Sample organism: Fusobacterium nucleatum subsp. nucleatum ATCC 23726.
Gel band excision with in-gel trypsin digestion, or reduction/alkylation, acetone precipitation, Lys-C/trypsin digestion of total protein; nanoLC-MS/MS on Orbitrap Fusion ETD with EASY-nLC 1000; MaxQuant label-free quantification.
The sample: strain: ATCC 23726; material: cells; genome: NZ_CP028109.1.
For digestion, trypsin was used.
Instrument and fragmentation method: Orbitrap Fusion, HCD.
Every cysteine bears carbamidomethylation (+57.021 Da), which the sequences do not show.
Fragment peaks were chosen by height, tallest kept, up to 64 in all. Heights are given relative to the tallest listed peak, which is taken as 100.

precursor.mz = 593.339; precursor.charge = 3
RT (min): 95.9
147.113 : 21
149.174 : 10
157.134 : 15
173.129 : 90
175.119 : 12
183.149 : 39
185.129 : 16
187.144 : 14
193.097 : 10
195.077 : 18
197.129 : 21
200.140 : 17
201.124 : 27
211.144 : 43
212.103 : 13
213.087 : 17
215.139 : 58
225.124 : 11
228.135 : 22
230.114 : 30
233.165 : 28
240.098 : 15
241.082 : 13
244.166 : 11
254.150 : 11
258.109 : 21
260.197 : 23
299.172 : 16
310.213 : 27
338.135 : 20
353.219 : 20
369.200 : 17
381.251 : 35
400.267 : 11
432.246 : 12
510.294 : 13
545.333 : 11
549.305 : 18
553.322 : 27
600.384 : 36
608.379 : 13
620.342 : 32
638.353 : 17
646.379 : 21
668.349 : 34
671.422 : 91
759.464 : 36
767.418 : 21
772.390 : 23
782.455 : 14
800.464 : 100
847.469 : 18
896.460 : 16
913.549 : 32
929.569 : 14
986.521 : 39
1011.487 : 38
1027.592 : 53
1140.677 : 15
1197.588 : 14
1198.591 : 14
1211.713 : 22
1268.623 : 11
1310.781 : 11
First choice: QEPLVAINIEASIRPK (0.90)
Mods: none
Chemical formula: C79H136N22O24
Backbone bonds with an ion: 12 of 15
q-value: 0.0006
Protein: Autotransporter domain-containing protein (HMPREF0397_1414, D5RDX9)
Residues: 194-209
Protein's organism: Fusobacterium nucleatum
Measured neutral mass: 1776.995 Da
Fragment ions: 147.11 -> y1+, 230.11 -> a2+, 240.10 -> b2-H2O+, 241.08 -> b2-NH3+, 244.17 -> y2+, 258.11 -> b2+, 299.17 -> int(AIN), 310.21 -> int(PLV), 338.14 -> b3-NH3+, 381.25 -> int(PLVA), 400.27 -> y3+, 549.31 -> b5-H2O+, 600.38 -> y5+, 608.38 -> int(PLVAIN), 620.34 -> b6-H2O+, 638.35 -> b6+, 671.42 -> y6+, 782.46 -> y7-H2O+, 800.46 -> y7+, 847.47 -> b8-H2O+, 913.55 -> y8+, 1027.59 -> y9+, 1140.68 -> y10+, 1211.71 -> y11+, 1310.78 -> y12+